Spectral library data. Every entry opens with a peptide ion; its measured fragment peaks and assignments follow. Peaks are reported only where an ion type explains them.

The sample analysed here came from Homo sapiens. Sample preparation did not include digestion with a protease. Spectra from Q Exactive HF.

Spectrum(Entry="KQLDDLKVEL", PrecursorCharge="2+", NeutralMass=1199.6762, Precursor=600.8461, ms2=[(84.04, 83, "imm(E-18)"), (84.08, 1000, "imm(K-17)"), (86.10, 249, "imm(L/I)"), (101.07, 102, "imm(Q)"), (132.10, 102, "y1"), (201.12, 135, "int. LD-28"), (229.12, 266, "int. LD"), (239.15, 191, "b2-18"), (240.13, 263, "b2-17"), (242.15, 41, "int. QL"), (242.19, 71, "int. LK"), (243.13, 574, "y2-18"), (257.16, 86, "b2"), (261.14, 97, "y2"), (344.14, 108, "int. LDD"), (357.21, 58, "int. DLK"), (370.25, 90, "b3"), (457.23, 81, "int. LDDL"), (485.27, 97, "b4"), (488.31, 129, "y4"), (535.30, 51, "b9^2"), (582.29, 52, "b5-18"), (583.27, 96, "b5-17"), (695.37, 51, "b6-18"), (696.36, 67, "b6-17"), (713.38, 499, "b6"), (716.42, 42, "y6"), (813.44, 150, "y7-18"), (831.45, 65, "y7"), (841.48, 307, "b7"), (922.53, 189, "b8-18"), (940.55, 296, "b8"), (944.53, 227, "y8"), (1055.56, 42, "y9-17"), (1072.58, 124, "y9")])
Assignment confidence: near certain, 99%